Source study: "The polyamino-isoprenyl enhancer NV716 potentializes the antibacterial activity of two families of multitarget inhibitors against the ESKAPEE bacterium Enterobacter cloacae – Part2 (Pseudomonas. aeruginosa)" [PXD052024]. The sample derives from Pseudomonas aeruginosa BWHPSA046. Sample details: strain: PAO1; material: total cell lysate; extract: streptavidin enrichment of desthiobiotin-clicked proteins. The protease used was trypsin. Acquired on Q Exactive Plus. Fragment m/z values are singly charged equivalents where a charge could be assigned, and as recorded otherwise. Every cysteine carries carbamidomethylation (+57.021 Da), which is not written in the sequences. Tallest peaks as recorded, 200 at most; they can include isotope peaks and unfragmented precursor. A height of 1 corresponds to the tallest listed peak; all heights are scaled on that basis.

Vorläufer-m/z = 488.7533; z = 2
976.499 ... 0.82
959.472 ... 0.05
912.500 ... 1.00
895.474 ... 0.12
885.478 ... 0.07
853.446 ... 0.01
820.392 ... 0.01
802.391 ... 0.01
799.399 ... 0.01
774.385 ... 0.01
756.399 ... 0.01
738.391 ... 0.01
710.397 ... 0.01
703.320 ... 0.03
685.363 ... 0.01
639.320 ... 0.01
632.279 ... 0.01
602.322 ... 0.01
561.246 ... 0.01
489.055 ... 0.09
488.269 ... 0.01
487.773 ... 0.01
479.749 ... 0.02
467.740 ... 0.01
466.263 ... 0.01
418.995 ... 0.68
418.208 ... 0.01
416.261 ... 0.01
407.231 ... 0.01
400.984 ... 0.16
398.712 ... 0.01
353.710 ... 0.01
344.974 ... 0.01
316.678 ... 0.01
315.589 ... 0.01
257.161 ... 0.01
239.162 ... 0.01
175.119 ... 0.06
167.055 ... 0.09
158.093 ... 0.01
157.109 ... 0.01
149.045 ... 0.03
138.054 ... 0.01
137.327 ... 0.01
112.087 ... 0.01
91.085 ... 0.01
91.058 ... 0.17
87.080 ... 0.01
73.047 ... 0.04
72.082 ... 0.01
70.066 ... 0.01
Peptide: RAM[Oxidation]GEAAVR [90%]
PTMs: oxidation on M3
Calculated monoisotopic mass: 975.4920 Da
Explained intensity: 29%
Bond coverage: 6 of 8
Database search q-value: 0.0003
Observed mass: 975.492 Da
Residues whose order the peaks leave open: A2-M3, G4-E5
Labelled peaks: 976.499 = precursor | 175.119 = y1 | 703.320 = b7 | 479.749 = precursor-H2O++ | 72.082 = immonium V | 639.320 = b7-CH4SO | 416.261 = y4 | 257.161 = y2-NH3 | 157.109 = y1-H2O | 685.363 = y7-CH4SO | 158.093 = y1-NH3 | 756.399 = y8-CH4SO | 738.391 = b8-CH4SO | 112.087 = immonium R-NH3 | 802.391 = b8 | 820.392 = y8 | 602.322 = y6 | 561.246 = b5 | 632.279 = b6